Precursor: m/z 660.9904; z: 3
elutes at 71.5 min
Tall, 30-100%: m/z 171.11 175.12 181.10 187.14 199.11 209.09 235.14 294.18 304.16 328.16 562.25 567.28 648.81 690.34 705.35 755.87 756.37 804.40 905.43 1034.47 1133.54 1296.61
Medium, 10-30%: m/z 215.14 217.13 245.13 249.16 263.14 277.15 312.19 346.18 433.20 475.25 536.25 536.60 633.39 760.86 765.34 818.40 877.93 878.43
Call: EPFPTIYVESQKEEER
Conf.: 0.99
Competing matches: none found
Elemental formula: C88H133N21O31 | Theoretical neutral mass: 1979.9476 Da | Precursor error: +0.9 ppm | Intensity explained: 84% | Cleavages seen: 14 of 15 | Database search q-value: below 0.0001 | Source protein: Asparagine--tRNA ligase, cytoplasmic (nars1, A0A8C4DRE7) | Position in protein: 61-76 | Protein's organism: Dicentrarchus labrax | Residues the ladder does not order: E1-P2
Fragment matches:
y1: 175.12
int. TI-CO: 187.14
a2: 199.11
b2-H2O: 209.09
int. TI: 215.14
int. PF-CO: 217.13
int. YV-CO: 235.14
int. PF: 245.13
int. IY-CO: 249.16
int. YV: 263.14
int. IY: 277.15
int. PTI-H2O: 294.18
y2: 304.16
int. PTI: 312.19
a3: 346.18
y3: 433.20
int. PTIY: 475.25
y13(3+): 536.60
y4: 562.25
y9(2+): 567.28
y10(2+): 648.81
y5: 690.34
y11(2+): 705.35
y12(2+): 755.87
y12(2+) M+1: 756.37
y13(2+): 804.40
y6: 818.40
y14(2+): 877.93
y14(2+) M+1: 878.43
y7: 905.43
y8: 1034.47
y9: 1133.54
y10: 1296.61

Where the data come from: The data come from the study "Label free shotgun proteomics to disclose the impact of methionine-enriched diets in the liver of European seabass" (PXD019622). Origin (species): Dicentrarchus labrax. The sample: material: liver; time: 85 days of feeding. Enzyme used for proteolysis: trypsin. Instrument for these spectra: Q Exactive.